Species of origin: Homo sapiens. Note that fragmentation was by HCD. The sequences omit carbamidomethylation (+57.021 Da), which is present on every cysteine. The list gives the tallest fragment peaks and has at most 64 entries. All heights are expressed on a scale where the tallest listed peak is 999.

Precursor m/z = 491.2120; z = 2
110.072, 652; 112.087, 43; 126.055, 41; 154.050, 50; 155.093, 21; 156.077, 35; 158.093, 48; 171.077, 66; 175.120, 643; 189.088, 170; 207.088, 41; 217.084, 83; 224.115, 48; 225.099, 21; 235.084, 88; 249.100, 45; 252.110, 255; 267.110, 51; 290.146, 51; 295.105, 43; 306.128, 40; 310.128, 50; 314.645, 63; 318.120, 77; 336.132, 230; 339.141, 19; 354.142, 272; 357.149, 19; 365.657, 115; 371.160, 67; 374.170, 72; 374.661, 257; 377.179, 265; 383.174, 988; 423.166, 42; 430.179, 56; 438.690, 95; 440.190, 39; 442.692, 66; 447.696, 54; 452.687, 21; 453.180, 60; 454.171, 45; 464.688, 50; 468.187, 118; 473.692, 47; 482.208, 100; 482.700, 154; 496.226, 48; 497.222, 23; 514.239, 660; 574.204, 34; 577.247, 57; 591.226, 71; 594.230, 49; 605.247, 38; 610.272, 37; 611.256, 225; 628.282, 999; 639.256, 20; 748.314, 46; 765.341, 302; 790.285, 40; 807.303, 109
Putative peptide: SEHNHSDR, probability 99%
Formula: C37H56N16O16 | Calculated mass: 980.4060 Da | Error: +3.5 ppm | Species: Homo sapiens | Observed mass: 980.409 Da | Stretches of unproven order: none
Peaks accounted for:
ion	m/z
immonium H	110.07
immonium R-NH3	112.09
y(1)-NH3	158.09
y(1)	175.12
a(2)	189.09
internal HS-H2O	207.09
b(2)	217.08
internal HN-CO	224.12
internal HS	225.10
internal EH-H2O	249.10
internal HN	252.11
internal EH	267.11
y(2)	290.15
y(5)-NH3 2+	306.13
y(5) 2+	314.65
b(3)-H2O	336.13
internal NHS	339.14
b(3)	354.14
y(6)-H2O 2+	374.17
y(6)-NH3 2+	374.66
y(3)	377.18
y(6) 2+	383.17
y(7)-H2O 2+	438.69
a(4)	440.19
y(7) 2+	447.70
internal NHSD	454.17
b(4)	468.19
precursor-H2O 2+	482.21
precursor-NH3 2+	482.70
y(4)-H2O	496.23
y(4)	514.24
a(5)	577.25
b(5)	605.25
y(5)-H2O	610.27
y(5)-NH3	611.26
y(5)	628.28
y(6)-NH3	748.31
y(6)	765.34
b(7)-NH3	790.29
b(7)	807.30